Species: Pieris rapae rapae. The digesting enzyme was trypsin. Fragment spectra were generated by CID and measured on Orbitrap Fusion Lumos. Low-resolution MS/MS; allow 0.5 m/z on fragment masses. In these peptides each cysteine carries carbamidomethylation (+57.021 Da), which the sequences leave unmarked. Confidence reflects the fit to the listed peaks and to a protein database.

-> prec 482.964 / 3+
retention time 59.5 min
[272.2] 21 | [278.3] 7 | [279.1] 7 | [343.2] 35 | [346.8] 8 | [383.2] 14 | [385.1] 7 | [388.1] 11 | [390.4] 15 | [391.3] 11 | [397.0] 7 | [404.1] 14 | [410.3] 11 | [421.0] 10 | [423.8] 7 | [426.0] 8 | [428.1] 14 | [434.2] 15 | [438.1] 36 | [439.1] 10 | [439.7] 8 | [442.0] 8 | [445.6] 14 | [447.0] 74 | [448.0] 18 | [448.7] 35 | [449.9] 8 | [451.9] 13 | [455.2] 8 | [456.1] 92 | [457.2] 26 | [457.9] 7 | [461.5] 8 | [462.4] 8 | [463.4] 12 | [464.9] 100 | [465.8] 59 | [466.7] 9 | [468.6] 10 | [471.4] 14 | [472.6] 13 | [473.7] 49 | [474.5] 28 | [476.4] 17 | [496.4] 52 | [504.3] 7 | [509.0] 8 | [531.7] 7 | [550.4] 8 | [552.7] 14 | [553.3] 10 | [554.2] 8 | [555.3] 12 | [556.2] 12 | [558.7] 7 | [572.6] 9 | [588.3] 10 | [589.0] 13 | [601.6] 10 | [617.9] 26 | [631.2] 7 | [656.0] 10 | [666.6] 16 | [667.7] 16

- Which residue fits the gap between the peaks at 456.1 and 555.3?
  The gap amounts to 99.2; the matching residue is valine (V) at residue mass 99.1.

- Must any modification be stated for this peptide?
  No, there is none to report.

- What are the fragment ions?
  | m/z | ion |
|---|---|
| 272.2 | y2 +PR |
| 343.2 | y3 +A |
| 456.1 | y4 +L |
| 555.3 | y5 +V |
| 278.3 | y5^2+ |
| 383.2 | y7^2+ +PL |
| 617.9 | y11^2+ |
| 390.4 | b7^2+ |
| 447.0 | b8^2+ +L |
| 496.4 | b9^2+ +V |
| 588.3 | b11^2+ +LA |
| 457.2 | y4 13C |

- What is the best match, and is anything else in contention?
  {"LVERPSPLVLAPR": 0.99}